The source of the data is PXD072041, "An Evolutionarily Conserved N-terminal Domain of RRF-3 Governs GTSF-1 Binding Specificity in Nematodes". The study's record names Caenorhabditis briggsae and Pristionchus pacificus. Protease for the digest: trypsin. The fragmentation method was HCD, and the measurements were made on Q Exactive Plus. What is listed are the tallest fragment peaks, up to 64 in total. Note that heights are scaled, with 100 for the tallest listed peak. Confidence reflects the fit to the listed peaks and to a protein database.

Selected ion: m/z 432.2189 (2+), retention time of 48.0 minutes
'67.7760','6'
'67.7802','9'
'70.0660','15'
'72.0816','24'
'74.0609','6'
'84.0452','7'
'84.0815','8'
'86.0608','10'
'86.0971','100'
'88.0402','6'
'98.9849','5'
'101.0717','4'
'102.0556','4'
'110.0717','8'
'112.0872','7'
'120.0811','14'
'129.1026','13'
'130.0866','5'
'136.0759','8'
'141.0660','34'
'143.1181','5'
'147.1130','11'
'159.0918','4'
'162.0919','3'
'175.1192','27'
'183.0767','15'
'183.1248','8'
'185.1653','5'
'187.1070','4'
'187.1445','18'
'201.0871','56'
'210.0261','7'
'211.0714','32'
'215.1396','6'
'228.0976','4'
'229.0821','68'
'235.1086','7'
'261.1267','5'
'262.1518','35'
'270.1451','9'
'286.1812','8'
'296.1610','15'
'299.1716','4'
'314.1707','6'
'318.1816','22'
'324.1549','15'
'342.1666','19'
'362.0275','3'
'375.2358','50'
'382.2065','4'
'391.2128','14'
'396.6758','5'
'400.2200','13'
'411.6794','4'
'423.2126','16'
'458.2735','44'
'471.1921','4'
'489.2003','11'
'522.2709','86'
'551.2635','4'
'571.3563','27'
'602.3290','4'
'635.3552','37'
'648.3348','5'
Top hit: [Acetyl]-GEIM[Oxidation]SIR
Confidence: 45%
Alternatives: [Acetyl]-GEM[Oxidation]ISIR, probability 25%
The peaks leave doubt about the order of one residue pair.
Peak assignments (top candidate): 84.0452 imm E-H2O; 86.0971 imm L/I; 102.0556 imm E; 112.0872 imm R-NH3; 175.1192 y1; 201.0871 a2; 211.0714 b2-H2O; 229.0821 b2; 261.1267 internal IM[Oxidation]; 286.1812 y5-CH4SO^2; 314.1707 a3; 318.1816 y5^2; 324.1549 b3-H2O; 342.1666 b3; 375.2358 y3; 400.2200 precursor-CH4SO^2; 423.2126 precursor-H2O^2; 458.2735 y4-CH4SO; 471.1921 b4-H2O; 489.2003 b4; 522.2709 y4; 571.3563 y5-CH4SO; 635.3552 y5